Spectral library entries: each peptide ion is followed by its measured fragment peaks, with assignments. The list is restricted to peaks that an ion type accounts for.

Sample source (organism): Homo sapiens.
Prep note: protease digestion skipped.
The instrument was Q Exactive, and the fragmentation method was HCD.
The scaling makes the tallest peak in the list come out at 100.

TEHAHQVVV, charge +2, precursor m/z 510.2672
72.082=100 "immonium V"
110.072=80 "immonium H"
402.194=75 "b7^2+"
352.659=72 "b6^2+"
803.377=31 "b7"
451.722=27 "b8^2+"
704.309=23 "b6"
217.155=23 "y2"
118.086=12 "y1"
576.253=8 "b5"
101.071=7 "immonium Q"
231.097=7 "b2"
74.061=5 "a1"
203.101=5 "a2"
102.055=5 "immonium E"
368.156=3 "b3"
84.045=3 "immonium E-18"
199.143=3 "y2-18"
439.190=3 "b4"
789.432=2 "y7"
228.133=2 "int(QV)"
393.188=2 "b7-18^2+"
266.124=2 "int(HQ)"
200.139=2 "int(QV-28)"
686.296=1 "b6-18"
365.190=1 "int(HQV)"
Confidence in the match: confident

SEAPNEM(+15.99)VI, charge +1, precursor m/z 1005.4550
718.344=100 "y6"
587.249=45 "int(PNEM(+15.99)V)"
488.181=32 "int(PNEM(+15.99))"
789.379=30 "y7"
341.146=23 "int(PNE)"
775.292=18 "b7"
654.345=14 "y6-64"
628.253=12 "b6"
701.316=10 "y6-17"
941.458=9 "precursor-64"
857.336=7 "b8-17"
700.339=7 "y6-18"
378.206=7 "y3"
86.097=7 "immonium L/I"
810.359=7 "b8-64"
757.281=6 "b7-18"
412.183=6 "int(EAPN)"
70.066=6 "immonium P"
725.383=6 "y7-64"
758.271=6 "b7-17"
611.235=5 "b6-17"
856.361=5 "b8-18"
288.120=5 "b3"
507.249=5 "y4"
610.251=5 "b6-18"
772.365=4 "y7-17"
376.155=4 "int(EM(+15.99)V)"
72.082=4 "immonium V"
771.370=4 "y7-18"
217.082=4 "b2"
358.141=3 "int(EM(+15.99)V-18)"
231.171=2 "y2"
711.296=2 "b7-64"
283.141=2 "int(APN)"
Confidence in the match: confident

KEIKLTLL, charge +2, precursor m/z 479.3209
86.097=100 "immonium L/I"
84.081=41 "immonium K-17"
132.102=27 "y1"
470.808=16 "precursor-17^2+"
245.186=10 "y2"
371.229=7 "b3"
456.319=7 "int(IKLT)"
102.055=7 "immonium E"
829.539=7 "y7"
240.134=6 "b2-18"
700.497=6 "y6"
612.410=6 "b5"
413.774=5 "b7^2+"
713.459=5 "b6"
484.315=4 "int(EIKL)"
470.311=4 "precursor-18^2+"
404.770=4 "b7-18^2+"
405.262=4 "b7-17^2+"
826.542=4 "b7"
587.414=4 "y5"
84.045=3 "immonium E-18"
101.108=3 "a1"
74.061=3 "immonium T"
343.235=3 "a3"
241.117=3 "b2-17"
499.324=3 "b4"
695.444=2 "b6-18"
594.399=2 "b5-18"
595.385=2 "b5-17"
357.231=2 "b6^2+"
258.146=2 "b2"
Confidence in the match: confident

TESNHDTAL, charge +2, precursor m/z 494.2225
86.097=100 "immonium L/I"
132.102=90 "y1"
203.103=88 "a2"
231.098=52 "b2"
757.346=41 "y7"
102.055=37 "immonium E"
74.061=33 "a1"
856.341=32 "b8"
203.139=26 "y2"
84.045=25 "immonium E-18"
785.302=23 "b7"
110.072=22 "immonium H"
838.333=16 "b8-18"
173.092=15 "int(TA)"
384.151=14 "b7-18^2+"
684.254=12 "b6"
767.293=12 "b7-18"
419.669=12 "b8-18^2+"
454.165=11 "int(SNHD)"
393.156=8 "b7^2+"
839.322=8 "b8-17"
739.333=7 "y7-18"
556.276=7 "y5"
886.390=6 "y8"
213.088=6 "b2-18"
155.082=6 "int(TA-18)"
217.082=6 "int(ES)"
740.327=6 "y7-17"
666.247=6 "b6-18"
253.095=5 "int(HD)"
339.140=5 "int(SNH)"
569.229=5 "b5"
189.087=4 "int(ES-28)"
868.381=4 "y8-18"
Confidence in the match: confident

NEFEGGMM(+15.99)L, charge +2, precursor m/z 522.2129
86.097=100 "immonium L/I"
132.102=29 "y1"
102.055=19 "immonium E"
120.081=17 "immonium F"
244.093=12 "b2"
215.139=12 "y2-64"
84.045=10 "immonium E-18"
216.098=9 "a2"
87.056=8 "a1"
279.137=8 "y2"
104.053=7 "immonium M"
226.082=6 "b2-18"
391.160=4 "b3"
634.246=4 "b6"
765.287=3 "b7"
460.223=3 "y5-64"
748.260=3 "b7-17"
736.330=2 "y7-64"
Confidence in the match: confident